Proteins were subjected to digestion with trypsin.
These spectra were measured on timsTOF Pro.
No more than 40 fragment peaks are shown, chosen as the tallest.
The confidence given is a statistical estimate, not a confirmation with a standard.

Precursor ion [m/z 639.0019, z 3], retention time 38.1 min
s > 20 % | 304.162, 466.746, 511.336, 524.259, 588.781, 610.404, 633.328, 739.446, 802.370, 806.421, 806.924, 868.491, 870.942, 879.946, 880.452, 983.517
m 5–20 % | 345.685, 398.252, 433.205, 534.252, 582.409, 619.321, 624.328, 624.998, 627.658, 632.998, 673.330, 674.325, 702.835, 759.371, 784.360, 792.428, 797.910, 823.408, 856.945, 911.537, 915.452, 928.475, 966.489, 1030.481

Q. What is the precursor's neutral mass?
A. 1913.984 Da, the result of (m/z minus 1.00728) times 3.

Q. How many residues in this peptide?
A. 15 residues.

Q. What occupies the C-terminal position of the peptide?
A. Arginine, R.

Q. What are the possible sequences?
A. {"RIQLVEEDLERTEER": "99%"}

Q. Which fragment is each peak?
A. 304.162 is y2 | 433.205 is y3 | 534.252 is y4 | 345.685 is y5^2 | 466.746 is y7^2 | 524.259 is y8^2 | 588.781 is y9^2 | 702.835 is y11^2 | 759.371 is y12^2 | 823.408 is y13^2 | 879.946 is y14^2 | 398.252 is b3 | 511.336 is b4 | 610.404 is b5 | 739.446 is b6 | 868.491 is b7 | 983.517 is b8 | 806.421 is b13^2 | 870.942 is b14^2 | 673.330 is y5-NH3 | 802.370 is y6-NH3 | 915.452 is y7-NH3 | 1030.481 is y8-NH3 | 966.489 is b8-NH3 | 797.910 is b13-NH3^2 | 582.409 is a5 | 632.998 is precursor-H2O^3 | 633.328 is precursor-NH3^3 | 806.924 is b13^2 isotope | 880.452 is y14^2 isotope

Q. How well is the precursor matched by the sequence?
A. Since the calculated m/z is 639.0008, the error works out to +1.7 ppm.

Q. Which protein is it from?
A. Tropomyosin (EDS130_LOCUS26412, A0A814XVR1, Adineta ricciae), residues 101 to 115; it is shared, with other genes numbering 8.